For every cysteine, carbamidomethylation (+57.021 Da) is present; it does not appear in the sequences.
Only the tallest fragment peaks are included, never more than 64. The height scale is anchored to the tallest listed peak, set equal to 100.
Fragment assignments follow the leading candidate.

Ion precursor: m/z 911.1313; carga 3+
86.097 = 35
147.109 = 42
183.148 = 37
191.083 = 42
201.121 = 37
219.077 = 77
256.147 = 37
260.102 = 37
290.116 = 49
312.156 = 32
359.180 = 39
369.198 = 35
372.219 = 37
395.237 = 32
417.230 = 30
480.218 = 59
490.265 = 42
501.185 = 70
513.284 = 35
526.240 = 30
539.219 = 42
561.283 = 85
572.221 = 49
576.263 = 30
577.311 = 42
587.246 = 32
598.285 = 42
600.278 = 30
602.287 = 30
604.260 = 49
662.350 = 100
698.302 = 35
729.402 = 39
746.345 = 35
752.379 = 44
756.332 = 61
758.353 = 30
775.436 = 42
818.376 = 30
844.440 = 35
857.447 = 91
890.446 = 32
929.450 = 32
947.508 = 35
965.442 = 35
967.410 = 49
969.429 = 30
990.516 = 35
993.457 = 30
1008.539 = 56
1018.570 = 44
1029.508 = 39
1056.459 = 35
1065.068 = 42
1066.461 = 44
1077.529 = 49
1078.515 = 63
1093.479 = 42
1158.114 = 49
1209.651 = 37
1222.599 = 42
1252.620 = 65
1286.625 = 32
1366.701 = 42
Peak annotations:
- y6, 490.27
- y8 +TA, 662.35
- y9 +L, 775.44
- y11 +TA, 947.51
- y12 +A, 1018.57
- y15 +NFS, 1366.70
- y16 2+ +H, 752.38
- y18 2+ +PI, 857.45
- b2 +SM, 219.08
- b3 +A, 290.12
- b5 +QW, 604.26
- y2-NH3, 201.12
- b20-NH3 2+, 1077.53
- a2, 191.08
- a5, 576.26
- imm(L/I), 86.10
Putative peptide: SMAQWLSTLPIHNFSATALTAGGTGAK
Conf.: strong
Calculated monoisotopic mass: 2730.3799 Da
Share of listed intensity explained: 29%
Protein match: Pseudouridylate synthase 1 homolog (PUS1, Q9Y606)
Taxon: Homo sapiens
Order not shown by the fragments: S1-M2, Q4-W5, L6-L9, P10-I11, N13-S15, T17-A18, T20-A21, G22-K27

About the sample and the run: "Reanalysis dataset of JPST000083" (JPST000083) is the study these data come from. Sample: Homo sapiens. Sample details: strain: 414C2 induced pluripotent stem cell line; material: cells. Peptides were produced with trypsin as the protease. Note that the instrument was TripleTOF 5600.